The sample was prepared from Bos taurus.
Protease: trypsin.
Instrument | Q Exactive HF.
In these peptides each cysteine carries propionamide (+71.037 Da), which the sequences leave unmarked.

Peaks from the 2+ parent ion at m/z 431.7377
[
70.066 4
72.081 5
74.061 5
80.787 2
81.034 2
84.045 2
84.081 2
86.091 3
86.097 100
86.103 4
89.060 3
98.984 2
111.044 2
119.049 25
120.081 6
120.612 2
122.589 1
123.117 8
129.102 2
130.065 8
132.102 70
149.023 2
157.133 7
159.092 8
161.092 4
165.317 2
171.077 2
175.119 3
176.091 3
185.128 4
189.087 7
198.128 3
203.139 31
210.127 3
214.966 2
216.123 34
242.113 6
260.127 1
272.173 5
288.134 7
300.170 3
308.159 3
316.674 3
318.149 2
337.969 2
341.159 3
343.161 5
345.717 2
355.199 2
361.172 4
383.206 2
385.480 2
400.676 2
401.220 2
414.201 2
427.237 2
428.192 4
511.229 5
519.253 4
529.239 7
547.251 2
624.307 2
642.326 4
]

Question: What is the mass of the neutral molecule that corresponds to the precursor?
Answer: Taking the proton mass 1.00728 off the m/z and then multiplying by 2 gives 861.461 Da.

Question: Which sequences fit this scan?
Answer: {"TSATWLAL": "99%"}

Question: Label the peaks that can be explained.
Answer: 74.06 (a1), 86.10 (L/I immonium), 132.10 (y1), 159.09 (W immonium), 161.09 (a2), 171.08 (b2-H2O), 185.13 (y2-H2O), 189.09 (b2), 203.14 (y2), 242.11 (b3-H2O), 260.13 (b3), 272.17 (int WL-CO), 288.13 (int TW), 300.17 (int WL), 343.16 (b4-H2O), 361.17 (b4), 383.21 (int TWL-H2O), 401.22 (int TWL), 519.25 (a5), 529.24 (b5-H2O), 547.25 (b5), 642.33 (b6-H2O)

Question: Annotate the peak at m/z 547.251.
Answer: For m/z 547.251, the assignment is b5: the first 5 residues (TSATW), charge 1+.

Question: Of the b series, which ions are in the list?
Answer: b2, b3, b4 and b5.

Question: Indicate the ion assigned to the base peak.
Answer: m/z 86.097 is labelled L/I immonium, which refers to the immonium ion of leucine or isoleucine.